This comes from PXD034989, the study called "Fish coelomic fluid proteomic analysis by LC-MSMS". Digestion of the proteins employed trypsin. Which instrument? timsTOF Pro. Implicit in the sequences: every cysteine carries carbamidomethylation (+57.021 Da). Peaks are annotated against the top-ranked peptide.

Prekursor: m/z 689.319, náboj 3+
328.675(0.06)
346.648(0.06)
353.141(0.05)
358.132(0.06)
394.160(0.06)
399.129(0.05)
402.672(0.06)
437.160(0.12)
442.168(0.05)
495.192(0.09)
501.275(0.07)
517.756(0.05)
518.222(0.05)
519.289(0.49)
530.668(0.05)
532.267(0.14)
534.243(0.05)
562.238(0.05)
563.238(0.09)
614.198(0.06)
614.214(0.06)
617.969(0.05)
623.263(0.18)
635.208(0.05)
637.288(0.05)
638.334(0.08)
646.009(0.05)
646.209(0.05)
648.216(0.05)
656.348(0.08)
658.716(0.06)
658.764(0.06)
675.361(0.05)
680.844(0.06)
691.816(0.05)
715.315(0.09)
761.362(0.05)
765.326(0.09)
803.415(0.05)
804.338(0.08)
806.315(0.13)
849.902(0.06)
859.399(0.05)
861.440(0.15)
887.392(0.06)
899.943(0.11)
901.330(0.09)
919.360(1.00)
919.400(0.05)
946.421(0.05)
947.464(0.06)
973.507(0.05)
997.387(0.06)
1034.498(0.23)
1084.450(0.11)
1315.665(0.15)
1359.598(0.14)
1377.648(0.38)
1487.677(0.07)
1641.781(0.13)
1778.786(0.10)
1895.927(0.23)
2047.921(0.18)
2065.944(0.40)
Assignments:
328.675	y5(2+)
358.132	int(QND)
394.160	b7-NH3(2+)
402.672	b7(2+)
495.192	int(HQND)
517.756	y9(2+)
519.289	y4
534.243	a5
562.238	b5
623.263	b12-H2O(2+)
656.348	y5
765.326	b14-H2O(2+)
803.415	y6
804.338	b7
919.360	b8
947.464	y8
1034.498	y9
1487.677	y13-NH3
1641.781	y14
2065.944	p
Peptide matches: {"[Acetyl]-ASSHHQNDLSSGFHPQFK": "very strong, 99%"}
Calculated mass: 2064.9402 Da; Share of listed intensity explained: 47%; Bonds covered: 9 of 17; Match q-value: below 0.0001; Observed mass: 2064.935 Da; Order not shown by the fragments: A1-H4, Q6-N7, S11-G12, P15-K18